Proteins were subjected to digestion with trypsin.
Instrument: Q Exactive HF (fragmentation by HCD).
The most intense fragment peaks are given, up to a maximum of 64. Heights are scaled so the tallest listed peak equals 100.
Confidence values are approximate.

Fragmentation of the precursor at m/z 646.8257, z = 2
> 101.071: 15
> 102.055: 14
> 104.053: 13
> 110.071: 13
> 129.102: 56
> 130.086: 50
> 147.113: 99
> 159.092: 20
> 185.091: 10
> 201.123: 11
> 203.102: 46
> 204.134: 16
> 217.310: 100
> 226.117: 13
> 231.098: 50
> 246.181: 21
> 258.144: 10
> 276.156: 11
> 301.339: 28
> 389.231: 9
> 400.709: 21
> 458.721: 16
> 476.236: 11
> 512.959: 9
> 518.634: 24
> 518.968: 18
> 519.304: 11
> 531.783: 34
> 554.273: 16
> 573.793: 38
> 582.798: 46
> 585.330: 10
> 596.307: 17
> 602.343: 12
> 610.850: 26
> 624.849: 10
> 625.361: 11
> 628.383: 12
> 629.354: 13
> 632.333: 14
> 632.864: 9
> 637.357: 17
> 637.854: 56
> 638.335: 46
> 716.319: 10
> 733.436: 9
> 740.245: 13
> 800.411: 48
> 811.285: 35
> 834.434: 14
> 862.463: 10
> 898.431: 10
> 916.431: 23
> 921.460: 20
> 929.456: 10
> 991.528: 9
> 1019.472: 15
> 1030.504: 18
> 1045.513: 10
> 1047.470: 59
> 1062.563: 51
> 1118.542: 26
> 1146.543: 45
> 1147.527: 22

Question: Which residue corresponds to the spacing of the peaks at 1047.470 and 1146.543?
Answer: The difference is 99.073, which corresponds to valine (V), residue mass 99.068.

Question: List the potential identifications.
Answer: TEAEERISMVK
Conf.: fairly confident
Runners-up: none found

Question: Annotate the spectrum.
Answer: imm E = 102.055; imm M = 104.053; y1-18 = 129.102; y1-17 = 130.086; y1 = 147.113; a2 = 203.102; b2 = 231.098; y2 = 246.181; b8(2+) = 458.721; y9(2+) = 531.783; y10(2+) = 596.307; b6 = 716.319; y6 = 733.436; b8-18 = 898.431; b8 = 916.431; y8 = 991.528; b9 = 1047.470; y9 = 1062.563; a10 = 1118.542; b10 = 1146.543

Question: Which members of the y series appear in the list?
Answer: y1, y2, y6, y8, y9 and y10.